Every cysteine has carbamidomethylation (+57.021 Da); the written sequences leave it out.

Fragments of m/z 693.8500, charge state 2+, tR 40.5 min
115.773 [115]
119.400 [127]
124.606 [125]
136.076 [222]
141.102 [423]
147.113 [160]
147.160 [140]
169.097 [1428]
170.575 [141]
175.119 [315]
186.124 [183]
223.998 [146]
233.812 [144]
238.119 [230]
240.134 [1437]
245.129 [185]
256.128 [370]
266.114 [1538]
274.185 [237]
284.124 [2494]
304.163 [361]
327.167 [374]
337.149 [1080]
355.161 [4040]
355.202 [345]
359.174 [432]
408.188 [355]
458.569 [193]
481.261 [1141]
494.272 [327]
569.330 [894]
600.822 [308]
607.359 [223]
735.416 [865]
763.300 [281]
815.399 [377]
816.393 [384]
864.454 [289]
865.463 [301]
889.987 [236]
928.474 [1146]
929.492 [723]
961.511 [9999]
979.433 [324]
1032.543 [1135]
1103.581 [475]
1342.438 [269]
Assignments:
136.076,imm. Y
141.102,internal PA-CO
169.097,internal PA
175.119,y1
240.134,internal PAA
256.128,a3
266.114,b3-H2O
274.185,y2
284.124,b3
327.167,a4
337.149,b4-H2O
355.161,b4
408.188,b5-H2O
481.261,y9++
494.272,y4
600.822,y12++
607.359,y5
735.416,y7
864.454,y8
865.463,y8 isotope
961.511,y9
1032.543,y10
1103.581,y11
Match: [Acetyl]-GSPAAPEGALGYVR (0.90)
Modified residues: acetylation on the N-terminus | Molecular formula: C61H95N17O20 | Calculated mass: 1385.6939 Da | Backbone bonds with an ion: 10 of 13 | Precursor neutral mass: 1385.685 Da

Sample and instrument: In terms of species, the sample is from Homo sapiens. Digestion protease: trypsin. Tandem mass spectra were obtained by HCD.